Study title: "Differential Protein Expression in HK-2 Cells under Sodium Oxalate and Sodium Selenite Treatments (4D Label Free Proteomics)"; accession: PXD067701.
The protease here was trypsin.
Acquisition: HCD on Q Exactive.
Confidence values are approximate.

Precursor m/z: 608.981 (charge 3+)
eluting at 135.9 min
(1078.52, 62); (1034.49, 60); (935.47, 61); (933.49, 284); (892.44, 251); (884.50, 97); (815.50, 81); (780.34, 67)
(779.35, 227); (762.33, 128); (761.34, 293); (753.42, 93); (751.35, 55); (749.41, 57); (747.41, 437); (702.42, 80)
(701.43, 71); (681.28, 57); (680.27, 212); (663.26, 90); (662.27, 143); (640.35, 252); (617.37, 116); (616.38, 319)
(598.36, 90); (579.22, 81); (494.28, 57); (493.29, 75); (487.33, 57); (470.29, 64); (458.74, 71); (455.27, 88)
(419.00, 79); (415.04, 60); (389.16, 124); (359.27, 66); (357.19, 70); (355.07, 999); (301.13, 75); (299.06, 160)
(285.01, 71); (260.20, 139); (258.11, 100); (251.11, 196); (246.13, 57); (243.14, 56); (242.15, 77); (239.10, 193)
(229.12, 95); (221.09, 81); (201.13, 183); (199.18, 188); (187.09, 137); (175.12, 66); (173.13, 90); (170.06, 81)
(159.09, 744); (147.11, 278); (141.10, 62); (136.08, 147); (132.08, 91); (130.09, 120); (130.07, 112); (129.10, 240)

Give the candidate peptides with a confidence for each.
DYYHTVLWMEQVLK
Match confidence: very strong, 99%

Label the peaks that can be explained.
129.10 y1-H2O
130.09 y1-NH3
136.08 imm(Y)
147.11 y1
159.09 imm(W)
173.13 int. TV-CO
201.13 int. TV
251.11 a2
258.11 int. EQ
260.20 y2
301.13 int. YH
359.27 y3
389.16 int. MEQ
458.74 y7-NH3²⁺
470.29 y4-NH3
487.33 y4
579.22 b4
598.36 y5-H2O
616.38 y5
662.27 b5-H2O
680.27 b5
747.41 y6
751.35 a6
761.34 b6-H2O
779.35 b6
892.44 b7
933.49 y7
1078.52 b8

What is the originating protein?
Prolyl 4-hydroxylase subunit alpha-2 (P4HA2, O15460), residues 181 to 194.